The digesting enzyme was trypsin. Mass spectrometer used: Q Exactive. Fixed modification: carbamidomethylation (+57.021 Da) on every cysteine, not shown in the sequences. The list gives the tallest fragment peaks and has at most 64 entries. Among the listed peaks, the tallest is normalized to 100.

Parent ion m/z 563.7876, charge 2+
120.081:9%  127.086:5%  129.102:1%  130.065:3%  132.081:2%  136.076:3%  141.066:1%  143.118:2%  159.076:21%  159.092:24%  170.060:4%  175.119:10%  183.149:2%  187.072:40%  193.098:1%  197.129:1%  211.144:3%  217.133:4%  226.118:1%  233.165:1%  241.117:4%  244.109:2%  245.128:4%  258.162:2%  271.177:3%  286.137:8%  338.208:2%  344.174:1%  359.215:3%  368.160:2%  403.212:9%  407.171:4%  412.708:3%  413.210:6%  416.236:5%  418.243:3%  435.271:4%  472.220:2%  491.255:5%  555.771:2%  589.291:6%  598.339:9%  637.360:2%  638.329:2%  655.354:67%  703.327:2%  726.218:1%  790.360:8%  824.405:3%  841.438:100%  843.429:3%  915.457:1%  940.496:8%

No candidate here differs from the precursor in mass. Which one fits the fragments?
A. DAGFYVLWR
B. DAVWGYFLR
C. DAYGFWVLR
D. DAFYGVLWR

Answer: B, DAVWGYFLR. Count the b and y ions that match: 3 for A, 9 for B, 3 for C and 3 for D.

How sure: 99%
Fragment ions:
mz,ion
120.081,immonium F
136.076,immonium Y
159.076,a2
159.092,immonium W
175.119,y1
187.072,b2
244.109,int. WG
271.177,y2-NH3
286.137,b3
368.160,int. GYF
407.171,int. WGY
412.708,y6-NH3 2+
418.243,y3-NH3
435.271,y3
472.220,b4
598.339,y4
638.329,y5-NH3
655.354,y5
824.405,y6-NH3
841.438,y6
940.496,y7